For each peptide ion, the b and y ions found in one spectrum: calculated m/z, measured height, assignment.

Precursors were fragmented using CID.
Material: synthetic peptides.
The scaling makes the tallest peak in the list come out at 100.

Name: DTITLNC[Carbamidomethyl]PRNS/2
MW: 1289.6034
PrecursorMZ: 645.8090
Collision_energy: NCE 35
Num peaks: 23
217.082 3 b2
220.093 2 y2
330.166 7 b3
374.164 1 y6²⁺
376.194 3 y3
430.706 2 y7²⁺
431.214 18 b4
473.247 81 y4
481.230 13 y8²⁺
536.266 9 b9²⁺
537.772 34 y9²⁺
544.298 21 b5
588.296 79 y10²⁺
593.288 43 b10²⁺
633.277 52 y5
658.341 7 b6
747.320 100 y6
818.371 33 b7
860.404 35 y7
915.424 2 b8
961.452 55 y8
1071.525 10 b9
1074.536 3 y9

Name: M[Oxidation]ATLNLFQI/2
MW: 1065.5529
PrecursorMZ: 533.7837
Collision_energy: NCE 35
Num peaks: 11
260.160 26 y2
407.229 63 y3
433.212 16 b4
520.313 21 y4
547.254 21 b5
634.356 21 y5
660.339 100 b6
747.440 5 y6
807.407 74 b7
919.525 5 y8
935.466 63 b8

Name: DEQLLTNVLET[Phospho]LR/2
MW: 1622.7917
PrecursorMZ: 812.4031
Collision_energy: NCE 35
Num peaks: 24
245.077 6 b2
288.203 9 y2
373.135 14 b3
405.710 2 y6²⁺
462.731 2 y7²⁺
469.217 22 y3
486.219 24 b4
598.260 26 y4
599.304 34 b5
626.339 4 y10²⁺
690.368 21 y11²⁺
700.351 29 b6
711.344 59 y5
754.890 100 y12²⁺
913.463 26 b8
924.455 37 y7
1025.503 57 y8
1026.547 50 b9
1138.587 34 y9
1155.589 17 b10
1251.671 11 y10
1336.603 2 b11
1379.729 3 y11
1449.687 7 b12

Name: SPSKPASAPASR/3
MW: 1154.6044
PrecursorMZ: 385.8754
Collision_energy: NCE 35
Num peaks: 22
175.119 1 y1
185.092 9 b2
215.624 100 y4²⁺
251.143 8 y5²⁺
262.151 6 y2
284.658 2 b6²⁺
328.174 3 b7²⁺
333.188 18 y3
363.693 33 b8²⁺
378.704 2 y8²⁺
412.219 3 b9²⁺
430.241 92 y4
442.751 2 y9²⁺
447.738 1 b10²⁺
486.267 39 y10²⁺
501.278 3 y5
534.793 6 y11²⁺
568.309 2 b6
588.310 2 y6
655.341 5 b7
726.378 27 b8
756.400 2 y8

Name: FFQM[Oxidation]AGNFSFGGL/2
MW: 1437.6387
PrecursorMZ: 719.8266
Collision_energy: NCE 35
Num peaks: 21
246.145 9 y3
295.144 20 b2
393.213 18 y4
423.203 15 b3
480.245 57 y5
570.238 30 b4
627.314 49 y6
641.275 100 b5
698.297 65 b6
741.357 16 y7
798.378 41 y8
812.340 30 b7
869.415 33 y9
959.408 46 b8
1016.451 25 y10
1046.440 20 b9
1144.509 2 y11
1193.508 22 b10
1250.530 7 b11
1291.578 5 y12
1307.551 9 b12

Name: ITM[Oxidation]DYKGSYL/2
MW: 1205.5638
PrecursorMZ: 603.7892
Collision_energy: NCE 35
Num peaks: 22
215.139 16 b2
295.165 22 y2
362.174 4 b3
382.197 1 y3
384.683 2 b6²⁺
413.194 2 b7²⁺
439.219 5 y4
456.710 5 b8²⁺
477.201 14 b4
496.723 86 y8²⁺
538.242 54 b9²⁺
547.247 99 y9²⁺
567.314 25 y5
640.265 30 b5
730.377 27 y6
768.360 10 b6
825.381 4 b7
845.404 58 y7
912.413 38 b8
992.439 100 y8
1075.476 46 b9
1093.487 22 y9

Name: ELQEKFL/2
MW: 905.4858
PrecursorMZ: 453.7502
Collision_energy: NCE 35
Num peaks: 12
132.102 27 y1
243.134 18 b2
279.170 55 y2
332.687 45 y5²⁺
371.193 9 b3
388.203 86 b6²⁺
389.229 9 y6²⁺
407.265 100 y3
536.308 86 y4
628.330 9 b5
664.366 45 y5
775.398 64 b6

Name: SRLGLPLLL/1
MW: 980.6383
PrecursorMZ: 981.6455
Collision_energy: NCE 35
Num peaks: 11
358.270 2 y3
414.246 6 b4
455.323 48 y4
527.330 21 b5
568.407 7 y5
624.383 9 b6
625.428 4 y6
737.467 43 b7
738.512 10 y7
850.551 100 b8
894.614 6 y8